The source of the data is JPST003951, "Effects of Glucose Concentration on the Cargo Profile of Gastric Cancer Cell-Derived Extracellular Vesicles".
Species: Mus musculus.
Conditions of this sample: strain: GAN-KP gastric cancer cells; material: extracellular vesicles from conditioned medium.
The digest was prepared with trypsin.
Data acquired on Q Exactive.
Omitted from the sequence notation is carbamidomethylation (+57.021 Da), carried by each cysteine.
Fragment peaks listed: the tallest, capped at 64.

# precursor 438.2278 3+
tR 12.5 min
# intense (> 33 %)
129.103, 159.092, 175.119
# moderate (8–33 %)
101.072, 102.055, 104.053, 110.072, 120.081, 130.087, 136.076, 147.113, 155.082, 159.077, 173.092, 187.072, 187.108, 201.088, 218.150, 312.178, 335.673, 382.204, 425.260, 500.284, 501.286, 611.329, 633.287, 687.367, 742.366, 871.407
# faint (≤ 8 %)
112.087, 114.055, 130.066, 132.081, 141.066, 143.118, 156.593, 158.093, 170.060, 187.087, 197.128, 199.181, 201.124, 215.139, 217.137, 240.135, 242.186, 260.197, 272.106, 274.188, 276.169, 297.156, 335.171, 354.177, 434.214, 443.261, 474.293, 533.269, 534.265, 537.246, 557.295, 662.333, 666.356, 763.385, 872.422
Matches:
* AEIKEMGEIHR (99%)
Mods: none | Error: +0.8 ppm | Bond coverage: 7 of 10 | Observed mass: 1311.662 Da | Order not shown by the fragments: A1-E2, I3-K4, G7-E8
Fragment matches: 175.12 is y1, 312.18 is y2, 156.59 is y2^2, 425.26 is y3, 611.33 is y5, 742.37 is y6, 871.41 is y7, 201.09 is b2, 158.09 is y1-NH3, 173.09 is a2, 102.06 is imm. E, 104.05 is imm. M, 110.07 is imm. H, 112.09 is imm. R-NH3